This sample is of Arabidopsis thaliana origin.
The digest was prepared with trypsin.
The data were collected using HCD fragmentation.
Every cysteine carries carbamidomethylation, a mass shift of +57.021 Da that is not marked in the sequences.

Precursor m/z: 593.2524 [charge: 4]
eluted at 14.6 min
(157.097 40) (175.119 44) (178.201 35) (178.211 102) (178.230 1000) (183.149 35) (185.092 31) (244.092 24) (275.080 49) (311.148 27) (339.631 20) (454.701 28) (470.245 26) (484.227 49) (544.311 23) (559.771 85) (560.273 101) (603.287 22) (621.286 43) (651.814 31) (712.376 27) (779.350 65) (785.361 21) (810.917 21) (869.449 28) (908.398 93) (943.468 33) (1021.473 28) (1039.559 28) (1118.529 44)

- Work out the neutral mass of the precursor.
  It comes to 2368.980 Da, via (m/z − 1.00728) × 4.

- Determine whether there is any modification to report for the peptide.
  Yes. To be listed: oxidation on M9.

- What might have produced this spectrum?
  NCSTSQQDM[+15.9949]PSPIESAHHGDR
Conf.: confident

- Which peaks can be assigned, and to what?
  175.119 y1+ +R, 484.227 y4+ +HGD, 621.286 y5+ +H, 311.148 y5++, 779.350 y7+ +SA, 908.398 y8+ +E, 454.701 y8++, 1021.473 y9+ +I, 1118.529 y10+ +P, 559.771 y10++, 603.287 y11++ +S, 651.814 y12++ +P, 275.080 b2+ +NC, 560.273 y10++ isotope

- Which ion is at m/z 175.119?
  At m/z 175.119: y1+, corresponding to the last residue (R), charge 1+.

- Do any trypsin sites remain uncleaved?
  No site was missed.

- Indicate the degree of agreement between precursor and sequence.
  Calc. m/z 593.2513, error +1.9 ppm.

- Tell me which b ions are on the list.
  b2.